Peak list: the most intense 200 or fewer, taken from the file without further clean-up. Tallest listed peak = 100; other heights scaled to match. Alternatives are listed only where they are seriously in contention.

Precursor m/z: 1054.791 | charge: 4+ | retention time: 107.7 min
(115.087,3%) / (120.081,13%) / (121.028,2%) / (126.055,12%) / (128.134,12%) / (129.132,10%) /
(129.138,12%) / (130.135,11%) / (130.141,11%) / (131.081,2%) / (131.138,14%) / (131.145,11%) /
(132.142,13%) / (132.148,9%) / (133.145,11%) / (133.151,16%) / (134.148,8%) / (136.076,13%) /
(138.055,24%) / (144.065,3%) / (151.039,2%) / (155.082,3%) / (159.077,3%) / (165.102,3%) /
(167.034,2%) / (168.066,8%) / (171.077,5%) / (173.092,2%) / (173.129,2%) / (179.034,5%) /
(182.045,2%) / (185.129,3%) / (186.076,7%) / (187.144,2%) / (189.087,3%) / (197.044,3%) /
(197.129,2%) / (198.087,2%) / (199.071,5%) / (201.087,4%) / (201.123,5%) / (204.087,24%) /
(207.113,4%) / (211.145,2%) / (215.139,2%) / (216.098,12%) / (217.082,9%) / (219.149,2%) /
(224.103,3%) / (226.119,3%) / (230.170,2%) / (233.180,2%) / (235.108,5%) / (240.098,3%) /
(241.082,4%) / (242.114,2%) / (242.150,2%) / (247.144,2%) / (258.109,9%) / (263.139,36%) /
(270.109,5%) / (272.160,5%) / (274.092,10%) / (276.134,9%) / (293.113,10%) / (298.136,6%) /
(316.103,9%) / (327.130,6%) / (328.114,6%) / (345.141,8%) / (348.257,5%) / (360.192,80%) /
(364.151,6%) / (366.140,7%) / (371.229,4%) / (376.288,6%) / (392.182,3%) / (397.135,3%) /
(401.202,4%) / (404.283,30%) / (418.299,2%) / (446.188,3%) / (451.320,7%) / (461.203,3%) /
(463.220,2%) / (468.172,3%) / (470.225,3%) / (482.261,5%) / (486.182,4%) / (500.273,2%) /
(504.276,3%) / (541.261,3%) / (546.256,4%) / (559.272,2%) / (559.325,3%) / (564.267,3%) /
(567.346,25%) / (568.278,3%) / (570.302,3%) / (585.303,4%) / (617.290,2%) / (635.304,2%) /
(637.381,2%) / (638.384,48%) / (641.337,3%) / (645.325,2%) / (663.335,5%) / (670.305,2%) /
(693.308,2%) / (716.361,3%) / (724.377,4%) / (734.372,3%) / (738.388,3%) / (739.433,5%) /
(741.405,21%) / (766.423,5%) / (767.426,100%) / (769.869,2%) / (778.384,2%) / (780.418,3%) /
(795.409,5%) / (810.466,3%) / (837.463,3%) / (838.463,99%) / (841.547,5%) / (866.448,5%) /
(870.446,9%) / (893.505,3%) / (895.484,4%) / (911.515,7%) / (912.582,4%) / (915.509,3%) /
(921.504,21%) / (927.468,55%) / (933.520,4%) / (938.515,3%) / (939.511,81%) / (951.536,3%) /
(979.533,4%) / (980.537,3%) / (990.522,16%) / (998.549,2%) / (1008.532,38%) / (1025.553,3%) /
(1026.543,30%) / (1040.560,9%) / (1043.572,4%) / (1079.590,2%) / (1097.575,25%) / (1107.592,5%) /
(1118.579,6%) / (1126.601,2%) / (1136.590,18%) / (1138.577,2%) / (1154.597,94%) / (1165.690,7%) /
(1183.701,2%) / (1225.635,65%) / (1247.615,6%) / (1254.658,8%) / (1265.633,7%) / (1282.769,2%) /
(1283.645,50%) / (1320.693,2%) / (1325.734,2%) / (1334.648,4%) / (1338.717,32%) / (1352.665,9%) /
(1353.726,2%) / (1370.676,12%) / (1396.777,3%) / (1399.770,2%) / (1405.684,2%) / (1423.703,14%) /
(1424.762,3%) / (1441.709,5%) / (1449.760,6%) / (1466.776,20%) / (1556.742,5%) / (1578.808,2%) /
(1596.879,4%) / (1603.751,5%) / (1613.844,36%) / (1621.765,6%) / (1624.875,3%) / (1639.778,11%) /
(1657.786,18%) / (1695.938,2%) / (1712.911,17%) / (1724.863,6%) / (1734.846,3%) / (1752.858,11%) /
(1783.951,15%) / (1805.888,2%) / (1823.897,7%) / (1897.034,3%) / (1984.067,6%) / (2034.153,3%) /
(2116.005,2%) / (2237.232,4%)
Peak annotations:
b4	767.43
b5	838.46
b8	1154.60
b6	939.51
y3	360.19
y12	1225.64
y8	927.47
b9	1283.65
b3	638.38
b7-H2O	1008.53
y2	263.14
y15	1613.84
y13	1338.72
b1	404.28
b7	1026.54
y10	1097.58
b2	567.35
b6-H2O	921.50
y6	741.41
y14	1466.78
b13	1657.79
b8-H2O	1136.59
y16	1712.91
tag reporter	133.15
y17	1783.95
b11-H2O	1423.70
tag reporter	131.14
immonium F	120.08
tag reporter	132.14
immonium Y	136.08
b10	1370.68
int(SQ)	216.10
tag reporter	128.13
tag reporter	129.14
tag reporter	130.14
tag reporter	133.15
tag reporter	131.15
b13-H2O	1639.78
b14-H2O	1752.86
tag reporter	130.14
int(YE)	293.11
tag reporter	129.13
int(FQ)	276.13
tag reporter	132.15
int(QE)	258.11
y7	870.45
int(ES)	217.08
b10-H2O	1352.67
y9	1040.56
tag reporter	134.15
int(SQE)	345.14
a6	911.52
b15-H2O	1823.90
b9-H2O	1265.63
y14-NH3	1449.76
int(YAE)	364.15
y19	1984.07
a1	376.29
int(SQE-H2O)	327.13
int(TS-H2O)	171.08
b11	1441.71
int(ES-H2O)	199.07
int(SLA)	272.16
b12	1556.74
int(YA)	235.11
a4	739.43
int(SL)	201.12
int(ADTL)	401.20
int(AE)	201.09
y5	585.30
int(YA-CO)	207.11
y6-NH3	724.38
int(VSLA)	371.23
int(SA)	159.08
int(TS)	189.09
a5	810.47
int(YEV)	392.18
int(PQ)	226.12
int(QE-H2O)	240.10
int(AT-H2O)	155.08
y18	1897.03
int(LA)	185.13
y5-NH3	568.28
int(TSQE)	446.19
int(SQ-H2O)	198.09
a7	998.55
b17-H2O	2116.01
int(AT)	173.09
int(AYEV)	463.22
int(TL-H2O)	197.13
int(TL)	215.14
int(SL-CO)	173.13
a8	1126.60
int(TL-CO)	187.14
int(QL)	242.15
int(VF)	247.14
int(SA-CO)	131.08
int(VF-CO)	219.15
Best match: [TMTpro]-VYAEATSQESADTLAYEVSLAVFQLAGGIGERPQPPF (confidence 0.99)
Modified residues: a TMTpro tag on the N-terminus | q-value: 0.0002 | Observed mass: 4215.135 Da

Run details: Source species: Rattus norvegicus. Conditions of this sample: material: hippocampus; time: aged (70 weeks old at start); tmt mix: ethanol gavage and water gavage rats; fraction: 7. Digestion: trypsin. MS/MS acquired on Q Exactive HF.